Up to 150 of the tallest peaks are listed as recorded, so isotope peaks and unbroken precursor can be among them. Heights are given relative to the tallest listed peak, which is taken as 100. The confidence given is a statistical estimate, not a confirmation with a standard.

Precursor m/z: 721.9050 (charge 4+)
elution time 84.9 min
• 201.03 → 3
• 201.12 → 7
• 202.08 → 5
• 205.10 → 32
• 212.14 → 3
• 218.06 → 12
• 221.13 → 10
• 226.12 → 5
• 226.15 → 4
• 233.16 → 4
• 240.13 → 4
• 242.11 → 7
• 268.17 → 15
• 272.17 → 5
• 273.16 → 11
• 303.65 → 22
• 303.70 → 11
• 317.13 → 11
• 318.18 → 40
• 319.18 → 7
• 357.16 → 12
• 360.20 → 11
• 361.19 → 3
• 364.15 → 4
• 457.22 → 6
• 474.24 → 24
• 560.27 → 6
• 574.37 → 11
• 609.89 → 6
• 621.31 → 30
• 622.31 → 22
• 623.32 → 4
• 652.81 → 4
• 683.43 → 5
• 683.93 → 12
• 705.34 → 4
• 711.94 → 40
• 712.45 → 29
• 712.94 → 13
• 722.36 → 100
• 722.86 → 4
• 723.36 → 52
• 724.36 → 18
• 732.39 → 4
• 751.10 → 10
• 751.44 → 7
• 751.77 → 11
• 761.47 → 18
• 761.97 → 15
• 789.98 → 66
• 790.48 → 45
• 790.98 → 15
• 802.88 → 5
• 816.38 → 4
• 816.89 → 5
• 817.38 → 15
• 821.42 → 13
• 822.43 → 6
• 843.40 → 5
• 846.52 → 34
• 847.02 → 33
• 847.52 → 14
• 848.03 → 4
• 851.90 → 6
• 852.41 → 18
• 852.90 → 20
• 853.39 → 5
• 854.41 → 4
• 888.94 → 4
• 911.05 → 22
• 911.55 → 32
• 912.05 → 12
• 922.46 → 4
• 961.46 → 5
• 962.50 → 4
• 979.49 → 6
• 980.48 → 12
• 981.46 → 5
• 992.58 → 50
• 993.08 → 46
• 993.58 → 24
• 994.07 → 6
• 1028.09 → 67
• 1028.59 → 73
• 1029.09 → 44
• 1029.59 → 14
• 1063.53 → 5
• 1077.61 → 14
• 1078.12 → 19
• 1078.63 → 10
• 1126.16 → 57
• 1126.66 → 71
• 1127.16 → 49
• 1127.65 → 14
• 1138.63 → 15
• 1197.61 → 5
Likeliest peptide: GFIVGC(+57.02)PVAYELGVGFAPVRKPGKLPR (very strong, 99%)
Modified residues: carbamidomethylation on C6
Formula: C135H214N36O32S
Mass error: -1.3 ppm
Share of listed intensity explained: 64%
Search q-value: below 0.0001
Taxon: Streptococcus mutans
Observed mass: 2883.591 Da
Residues whose order the peaks leave open: G1-F2, V4-C6, P18-L25, P26-R27
Ions assigned: {"205.10": "b2", "218.06": "internal GC(+57.02)", "226.15": "internal KP", "268.17": "internal PVA", "272.17": "y2", "317.13": "internal VGC(+57.02)", "318.18": "b3", "319.18": "b3 M+1", "357.16": "internal C(+57.02)PV", "361.19": "internal GVGF", "364.15": "internal AYE", "560.27": "internal PVAYE", "574.37": "y10++", "609.89": "y11++", "683.43": "y12++", "711.94": "y13++", "712.45": "y13++ M+1", "751.10": "y21+++", "761.47": "y14++", "761.97": "y14++ M+1", "789.98": "y15++", "790.48": "y15++ M+1", "790.98": "y15++ M+2", "846.52": "y16++", "847.02": "y16++ M+1", "847.52": "y16++ M+2", "848.03": "y16++ M+3", "911.05": "y17++", "911.55": "y17++ M+1", "912.05": "y17++ M+2", "992.58": "y18++", "993.08": "y18++ M+1", "993.58": "y18++ M+2", "1028.09": "y19++", "1028.59": "y19++ M+1", "1029.09": "y19++ M+2", "1077.61": "y20++", "1078.12": "y20++ M+1", "1078.63": "y20++ M+2", "1126.16": "y21++", "1126.66": "y21++ M+1", "1127.16": "y21++ M+2", "1127.65": "y21++ M+3"}
Looks chimeric with: NSKGEWFLFDHNGVAVTGTVTFNGQR [z=4] - b2 202.08, y3 360.20, y4 474.24, y5 621.31, y6 722.36, y9 979.49

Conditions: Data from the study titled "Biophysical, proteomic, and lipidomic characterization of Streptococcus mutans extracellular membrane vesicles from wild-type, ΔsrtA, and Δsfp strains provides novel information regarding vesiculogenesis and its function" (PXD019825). Taxonomy: Streptococcus mutans serotype C. Sample conditions: material: cytoplasmic membrane; medium: Terleckyj defined medium; genotype: wild type. Enzymatic digestion was performed using trypsin. The instrument used was Q Exactive HF.